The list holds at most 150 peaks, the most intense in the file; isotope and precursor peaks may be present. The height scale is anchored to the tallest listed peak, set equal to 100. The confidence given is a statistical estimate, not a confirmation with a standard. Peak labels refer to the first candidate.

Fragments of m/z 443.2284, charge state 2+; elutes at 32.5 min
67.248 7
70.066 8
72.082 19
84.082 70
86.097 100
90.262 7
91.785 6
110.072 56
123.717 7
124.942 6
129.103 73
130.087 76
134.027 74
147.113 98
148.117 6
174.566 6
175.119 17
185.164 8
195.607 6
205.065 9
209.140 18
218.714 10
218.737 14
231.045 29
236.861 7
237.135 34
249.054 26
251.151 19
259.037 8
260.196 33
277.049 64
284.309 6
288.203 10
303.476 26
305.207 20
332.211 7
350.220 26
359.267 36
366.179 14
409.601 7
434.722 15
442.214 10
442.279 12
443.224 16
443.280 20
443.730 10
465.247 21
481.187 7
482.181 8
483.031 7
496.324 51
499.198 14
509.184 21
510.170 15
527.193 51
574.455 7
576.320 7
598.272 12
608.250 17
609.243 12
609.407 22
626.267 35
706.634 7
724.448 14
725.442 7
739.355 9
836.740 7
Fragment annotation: 72.082 immonium V, 84.082 immonium K-NH3, 86.097 immonium L/I, 110.072 immonium H, 129.103 y1-H2O, 130.087 y1-NH3, 147.113 y1, 148.117 y1 M+1, 209.140 internal-HV-CO, 237.135 internal-HV, 260.196 y2, 350.220 internal-HVL, 359.267 y3, 434.722 prec-NH3++, 496.324 y4, 499.198 a4, 509.184 b4-H2O, 527.193 b4, 598.272 a5, 608.250 b5-H2O, 626.267 b5, 739.355 b6
Suggested sequence: EEMHVLK
Confidence in the match: 95%
Alternatives: nothing close
Elemental formula: C38H64N10O12S
Monoisotopic mass: 884.4426 Da
Matched intensity: 58%
Bonds covered: 4 of 6
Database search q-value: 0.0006
Protein match: Yuri gagarin, isoform B (yuri, Q9V435)
Residues: 563-569
Taxon: Drosophila melanogaster
Neutral mass: 884.442 Da

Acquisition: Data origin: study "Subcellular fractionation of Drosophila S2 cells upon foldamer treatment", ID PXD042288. The sample originates from Drosophila melanogaster. Sample details: material: cultured cells; medium: Schneider's Drosophila medium; time: 48 h. The proteins had been digested by trypsin. Fragmentation by HCD; spectra measured on Q Exactive HF.